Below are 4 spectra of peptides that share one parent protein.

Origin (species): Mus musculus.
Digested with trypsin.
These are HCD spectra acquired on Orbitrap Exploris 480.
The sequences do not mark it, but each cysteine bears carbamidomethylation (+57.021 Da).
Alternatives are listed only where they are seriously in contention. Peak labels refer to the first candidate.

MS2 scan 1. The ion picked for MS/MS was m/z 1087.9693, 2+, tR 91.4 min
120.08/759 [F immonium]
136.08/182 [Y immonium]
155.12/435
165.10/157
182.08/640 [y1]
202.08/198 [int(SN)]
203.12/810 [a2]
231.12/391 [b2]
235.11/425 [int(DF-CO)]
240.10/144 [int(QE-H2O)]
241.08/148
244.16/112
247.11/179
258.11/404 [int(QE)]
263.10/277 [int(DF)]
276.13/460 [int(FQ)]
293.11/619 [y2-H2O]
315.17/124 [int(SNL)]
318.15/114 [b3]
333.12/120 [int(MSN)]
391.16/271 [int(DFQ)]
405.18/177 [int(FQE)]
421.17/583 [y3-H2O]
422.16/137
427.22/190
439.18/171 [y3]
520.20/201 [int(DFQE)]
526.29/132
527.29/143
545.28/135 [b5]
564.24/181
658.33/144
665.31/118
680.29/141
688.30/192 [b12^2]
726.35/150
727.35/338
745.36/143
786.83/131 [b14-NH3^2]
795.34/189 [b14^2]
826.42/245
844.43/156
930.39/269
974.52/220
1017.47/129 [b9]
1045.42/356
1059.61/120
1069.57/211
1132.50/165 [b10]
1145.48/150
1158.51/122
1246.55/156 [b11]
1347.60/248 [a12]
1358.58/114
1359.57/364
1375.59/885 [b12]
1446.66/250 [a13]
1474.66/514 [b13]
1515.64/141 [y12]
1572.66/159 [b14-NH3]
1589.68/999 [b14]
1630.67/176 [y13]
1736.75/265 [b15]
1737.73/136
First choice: VMSNLDSNRDNEVDFQEY
Conf.: near certain, 99%

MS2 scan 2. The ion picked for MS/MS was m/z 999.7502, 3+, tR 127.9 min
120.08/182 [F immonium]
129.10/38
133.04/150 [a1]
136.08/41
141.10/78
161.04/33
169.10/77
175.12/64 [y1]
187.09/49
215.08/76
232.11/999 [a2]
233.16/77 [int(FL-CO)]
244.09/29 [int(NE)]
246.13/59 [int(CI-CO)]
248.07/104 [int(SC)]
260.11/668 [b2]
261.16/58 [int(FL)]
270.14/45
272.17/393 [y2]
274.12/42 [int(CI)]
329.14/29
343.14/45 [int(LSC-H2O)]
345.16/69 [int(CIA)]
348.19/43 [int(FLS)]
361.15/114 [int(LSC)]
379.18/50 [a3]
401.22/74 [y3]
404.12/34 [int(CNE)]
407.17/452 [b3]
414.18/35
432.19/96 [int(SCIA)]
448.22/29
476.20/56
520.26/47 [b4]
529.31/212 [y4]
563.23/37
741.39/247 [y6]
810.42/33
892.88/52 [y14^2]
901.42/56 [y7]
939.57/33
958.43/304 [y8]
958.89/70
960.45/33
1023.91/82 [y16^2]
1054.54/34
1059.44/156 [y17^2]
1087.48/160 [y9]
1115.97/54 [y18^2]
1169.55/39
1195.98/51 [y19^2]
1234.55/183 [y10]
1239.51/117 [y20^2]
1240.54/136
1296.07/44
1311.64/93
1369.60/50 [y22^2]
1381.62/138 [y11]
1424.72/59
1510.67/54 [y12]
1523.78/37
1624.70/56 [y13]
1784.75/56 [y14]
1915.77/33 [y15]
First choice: CVFLSCIAMMCNEFFEGCPDKEPR
Conf.: near certain, 99%

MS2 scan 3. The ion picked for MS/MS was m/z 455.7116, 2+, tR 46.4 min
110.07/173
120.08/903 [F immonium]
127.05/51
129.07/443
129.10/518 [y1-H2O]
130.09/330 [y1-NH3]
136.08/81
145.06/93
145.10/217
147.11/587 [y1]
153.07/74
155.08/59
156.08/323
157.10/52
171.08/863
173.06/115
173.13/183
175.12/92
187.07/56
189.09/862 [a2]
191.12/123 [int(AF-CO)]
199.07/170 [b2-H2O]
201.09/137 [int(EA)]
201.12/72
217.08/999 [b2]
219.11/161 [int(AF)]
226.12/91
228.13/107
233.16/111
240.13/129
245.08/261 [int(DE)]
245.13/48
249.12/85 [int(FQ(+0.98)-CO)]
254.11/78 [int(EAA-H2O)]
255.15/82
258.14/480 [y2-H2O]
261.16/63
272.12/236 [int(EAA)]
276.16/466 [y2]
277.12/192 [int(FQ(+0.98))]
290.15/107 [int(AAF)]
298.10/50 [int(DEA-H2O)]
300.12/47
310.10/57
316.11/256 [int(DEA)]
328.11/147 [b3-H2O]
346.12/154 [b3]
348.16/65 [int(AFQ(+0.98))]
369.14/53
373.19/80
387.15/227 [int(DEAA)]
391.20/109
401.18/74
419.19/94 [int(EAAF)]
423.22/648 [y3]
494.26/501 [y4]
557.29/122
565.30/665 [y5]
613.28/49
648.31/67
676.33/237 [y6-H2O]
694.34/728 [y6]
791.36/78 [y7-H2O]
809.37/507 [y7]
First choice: TDEAAFQ(+0.98)K
Conf.: near certain, 99%

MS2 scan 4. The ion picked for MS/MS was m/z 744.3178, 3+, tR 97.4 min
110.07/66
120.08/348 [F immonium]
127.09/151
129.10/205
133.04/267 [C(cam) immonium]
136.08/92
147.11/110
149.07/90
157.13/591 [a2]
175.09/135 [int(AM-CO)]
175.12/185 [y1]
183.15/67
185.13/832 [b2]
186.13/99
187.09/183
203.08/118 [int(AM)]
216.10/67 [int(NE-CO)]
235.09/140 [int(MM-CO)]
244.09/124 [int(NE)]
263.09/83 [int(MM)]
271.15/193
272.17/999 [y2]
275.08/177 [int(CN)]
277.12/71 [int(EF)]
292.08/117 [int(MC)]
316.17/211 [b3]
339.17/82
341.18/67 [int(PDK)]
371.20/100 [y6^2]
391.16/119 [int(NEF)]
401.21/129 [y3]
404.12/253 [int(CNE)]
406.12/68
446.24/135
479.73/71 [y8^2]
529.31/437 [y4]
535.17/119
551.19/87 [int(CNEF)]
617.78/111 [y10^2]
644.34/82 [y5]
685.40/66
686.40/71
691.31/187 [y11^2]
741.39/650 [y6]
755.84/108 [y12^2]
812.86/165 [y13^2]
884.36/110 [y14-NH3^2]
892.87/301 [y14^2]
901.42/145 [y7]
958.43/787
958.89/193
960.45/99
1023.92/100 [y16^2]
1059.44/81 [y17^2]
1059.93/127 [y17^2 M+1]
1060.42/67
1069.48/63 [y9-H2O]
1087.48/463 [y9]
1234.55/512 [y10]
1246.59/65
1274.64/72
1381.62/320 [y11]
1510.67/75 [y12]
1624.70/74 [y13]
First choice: IAMMCNEFFEGCPDKEPR
Conf.: near certain, 99%

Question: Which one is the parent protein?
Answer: Protein S100-A4 (S100a4, P07091).

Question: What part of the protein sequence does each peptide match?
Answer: TDEAAFQK (50-57), VMSNLDSNRDNEVDFQEY (58-75), CVFLSCIAMMCNEFFEGCPDKEPR (76-99), IAMMCNEFFEGCPDKEPR (82-99).

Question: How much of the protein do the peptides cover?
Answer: 50%, that is 50 of 101 residues.